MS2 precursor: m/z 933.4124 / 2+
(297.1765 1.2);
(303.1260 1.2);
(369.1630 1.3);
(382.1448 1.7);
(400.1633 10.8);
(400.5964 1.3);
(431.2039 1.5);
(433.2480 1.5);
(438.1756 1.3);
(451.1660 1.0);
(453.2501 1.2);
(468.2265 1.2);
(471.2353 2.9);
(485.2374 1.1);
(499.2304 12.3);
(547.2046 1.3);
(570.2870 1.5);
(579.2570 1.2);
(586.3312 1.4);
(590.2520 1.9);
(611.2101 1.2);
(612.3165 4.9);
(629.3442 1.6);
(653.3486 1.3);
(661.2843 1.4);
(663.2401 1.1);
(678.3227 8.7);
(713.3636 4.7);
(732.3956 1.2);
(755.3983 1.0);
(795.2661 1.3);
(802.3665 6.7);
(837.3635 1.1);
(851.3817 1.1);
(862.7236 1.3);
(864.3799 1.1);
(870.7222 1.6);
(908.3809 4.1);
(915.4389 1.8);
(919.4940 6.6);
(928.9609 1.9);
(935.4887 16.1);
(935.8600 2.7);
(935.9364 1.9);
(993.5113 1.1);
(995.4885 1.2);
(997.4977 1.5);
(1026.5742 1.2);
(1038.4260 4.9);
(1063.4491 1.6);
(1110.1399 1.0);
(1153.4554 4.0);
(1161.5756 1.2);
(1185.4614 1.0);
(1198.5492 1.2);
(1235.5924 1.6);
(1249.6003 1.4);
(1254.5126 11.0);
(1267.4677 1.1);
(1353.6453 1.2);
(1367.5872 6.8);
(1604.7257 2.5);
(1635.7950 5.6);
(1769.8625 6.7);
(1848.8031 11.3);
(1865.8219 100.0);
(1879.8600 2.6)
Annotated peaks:
y5+: 678.3227
y8+ +MNN[Deamidated]: 1038.4260
y9+ +N[Deamidated]: 1153.4554
y10+ +T: 1254.5126
y11+ +I: 1367.5872
y13++ +HV: 802.3665
b3+ +FDH: 400.1633
b4+ +V: 499.2304
b5+ +I: 612.3165
b6+ +T: 713.3636
b14-H2O++: 837.3635
a4+: 471.2353
prec+: 1865.8219
Call: FDHVITN[Deamidated]MNN[Deamidated]NYEPR (about even, 45%) or FDHVITNMN[Deamidated]N[Deamidated]NYEPR (about even, 40%) or FDHVITN[Deamidated]MN[Deamidated]NNYEPR (less likely, 10%)
Source protein: Complement C1q subcomponent subunit B (C1QB, P02746)

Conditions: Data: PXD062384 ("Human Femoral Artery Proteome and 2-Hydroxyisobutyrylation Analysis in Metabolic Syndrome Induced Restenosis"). The sample was obtained from Homo sapiens. Protein cleavage by trypsin. Which instrument? timsTOF Pro. Fragment m/z values are singly charged equivalents where a charge could be assigned, and as recorded otherwise.